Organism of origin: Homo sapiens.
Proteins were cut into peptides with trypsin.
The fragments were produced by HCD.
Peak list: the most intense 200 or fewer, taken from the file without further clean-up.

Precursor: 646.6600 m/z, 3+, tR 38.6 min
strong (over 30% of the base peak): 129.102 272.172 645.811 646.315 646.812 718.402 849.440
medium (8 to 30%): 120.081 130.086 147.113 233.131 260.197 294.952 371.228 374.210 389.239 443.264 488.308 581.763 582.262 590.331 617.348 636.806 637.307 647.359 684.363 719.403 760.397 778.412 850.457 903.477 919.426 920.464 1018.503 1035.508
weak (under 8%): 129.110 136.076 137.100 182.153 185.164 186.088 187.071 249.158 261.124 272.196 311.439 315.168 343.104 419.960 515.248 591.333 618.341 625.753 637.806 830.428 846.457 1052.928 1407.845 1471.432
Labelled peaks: 147.113 is y(1) | 260.197 is y(2) | 389.239 is y(3) | 488.308 is y(4) | 617.348 is y(5) | 718.402 is y(6) | 846.457 is y(7) | 903.477 is y(8) | 1018.503 is y(9) | 443.264 is b(4) | 590.331 is b(5) | 778.412 is b(7) | 849.440 is b(8) | 1035.508 is b(10) | 129.102 is y(1)-H2O | 130.086 is y(1)-NH3 | 371.228 is y(3)-H2O | 760.397 is b(7)-H2O | 186.088 is internal GQ | 187.071 is internal AD | 315.168 is internal SQV | 120.081 is Imm-F | 591.333 is b(5) isotope | 719.403 is y(6) isotope
Sequence: KSQVFSTAADGQTQ[Deamidated]VEIK 90%
PTMs: deamidation on Q14
Monoisotopic mass: 1936.9742 Da
Mass error: -8.3 ppm
Precursor neutral mass: 1936.958 Da